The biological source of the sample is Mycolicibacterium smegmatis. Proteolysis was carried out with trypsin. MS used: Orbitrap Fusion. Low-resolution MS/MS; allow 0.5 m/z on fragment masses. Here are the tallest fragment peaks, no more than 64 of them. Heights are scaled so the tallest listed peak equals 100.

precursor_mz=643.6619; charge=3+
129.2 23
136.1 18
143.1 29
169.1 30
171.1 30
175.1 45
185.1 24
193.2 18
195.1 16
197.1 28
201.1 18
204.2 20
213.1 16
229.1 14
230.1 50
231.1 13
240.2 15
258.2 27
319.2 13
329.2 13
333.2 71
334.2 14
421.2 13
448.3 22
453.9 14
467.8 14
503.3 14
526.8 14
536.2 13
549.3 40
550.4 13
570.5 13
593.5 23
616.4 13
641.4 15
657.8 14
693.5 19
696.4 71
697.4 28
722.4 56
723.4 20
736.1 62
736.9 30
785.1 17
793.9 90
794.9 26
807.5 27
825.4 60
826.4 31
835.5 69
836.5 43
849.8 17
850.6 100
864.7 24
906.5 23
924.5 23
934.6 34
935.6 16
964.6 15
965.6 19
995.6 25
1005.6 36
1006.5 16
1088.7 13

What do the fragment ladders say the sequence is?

The precursor is at m/z 643.6619, its charge is 3+, and its neutral mass is 1927.964 Da.

y series from the C-terminal end, starting value H2O + H+ (19.018):
y1 175.1: +156.1 = R
y3 333.2: +158.1 = possibly A + S, or G + T (order not shown)
y4 448.3: +115.1 = D
y5 549.3: +101.0 = T
y6 696.4: +147.1 = F
y7 825.4: +129.0 = E
y8 924.5: +99.1 = V
y9 995.6: +71.1 = A
Remainder from the last y ion to MH+: 933.4 = an unresolved gap

Series: b; read from: N-terminus; start: a proton (1.007):
b2 213.1: +212.1 = possibly D + P, or L/I + V (order not shown)
b4 421.2: +208.1 = possibly A + H (order not shown)
b5 536.2: +115.0 = D
b6 593.5: +57.3 = G
b7 722.4: +128.9 = E
b8 835.5: +113.1 = L/I
b9 934.6: +99.1 = V
b10 1005.6: +71.0 = A

Together the steps give [gap 212.1][gap 208.1]DGELVAVEFTD[gap 158.1]R, with each open stretch written as its mass. Read L as L or I.

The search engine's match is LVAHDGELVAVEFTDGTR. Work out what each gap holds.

212.1: LV, 212.152 by calculation
208.1: AH, 208.096 by calculation
158.1: GT, 158.069 by calculation
Its calculated mass is 1927.964 Da, and the precursor gives 1927.964.

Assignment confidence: 99%
Fragment matches: 175.1 y1+; 213.1 b2+; 333.2 y3+; 421.2 b4+; 448.3 y4+; 467.8 b9++; 503.3 b10++; 536.2 b5+; 549.3 y5+; 550.4 y5+ isotope; 593.5 b6+; 696.4 y6+; 722.4 b7+; 723.4 b7+ isotope; 807.5 a8+ or y7-H2O+; 825.4 y7+; 826.4 y7+ isotope; 835.5 b8+; 836.5 b8+ isotope; 906.5 y8-H2O+; 924.5 y8+; 934.6 b9+; 935.6 b9+ isotope; 995.6 y9+; 1005.6 b10+; 1006.5 b10+ isotope